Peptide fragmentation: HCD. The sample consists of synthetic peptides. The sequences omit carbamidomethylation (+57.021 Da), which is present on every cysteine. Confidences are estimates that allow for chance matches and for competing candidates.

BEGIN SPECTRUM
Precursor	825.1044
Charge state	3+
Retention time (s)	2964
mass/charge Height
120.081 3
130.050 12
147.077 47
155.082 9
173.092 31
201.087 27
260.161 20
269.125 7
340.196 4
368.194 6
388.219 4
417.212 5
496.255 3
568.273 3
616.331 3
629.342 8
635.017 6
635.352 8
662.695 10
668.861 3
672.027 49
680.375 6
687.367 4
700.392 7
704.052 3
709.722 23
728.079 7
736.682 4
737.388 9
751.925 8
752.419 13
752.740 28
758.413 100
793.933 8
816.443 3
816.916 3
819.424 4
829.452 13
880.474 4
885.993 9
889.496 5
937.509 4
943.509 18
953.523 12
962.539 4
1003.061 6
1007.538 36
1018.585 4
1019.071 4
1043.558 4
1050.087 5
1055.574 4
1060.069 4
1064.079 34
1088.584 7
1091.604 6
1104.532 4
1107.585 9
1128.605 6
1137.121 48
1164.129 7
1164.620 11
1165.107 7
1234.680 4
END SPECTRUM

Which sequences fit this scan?
#1 AEPGNVQALCGRALVHLALDQLQ (very strong)

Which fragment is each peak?
130.050: y1-NH3; 147.077: y1; 173.092: a2; 201.087: b2; 260.161: y2; 269.125: int. PGN; 368.194: int. PGNV; 388.219: y3; 496.255: int. PGNVQ; 568.273: b6; 616.331: y5; 687.367: y6; 758.413: y21+++; 819.424: p-NH3+++; 880.474: y16-H2O++; 889.496: y16++; 937.509: y8; 953.523: y17++; 1003.061: y18++; 1018.585: y9-H2O; 1043.558: b20++; 1060.069: y19++; 1088.584: y20++; 1107.585: b21++; 1128.605: y21-NH3++; 1137.121: y21++; 1164.129: b22++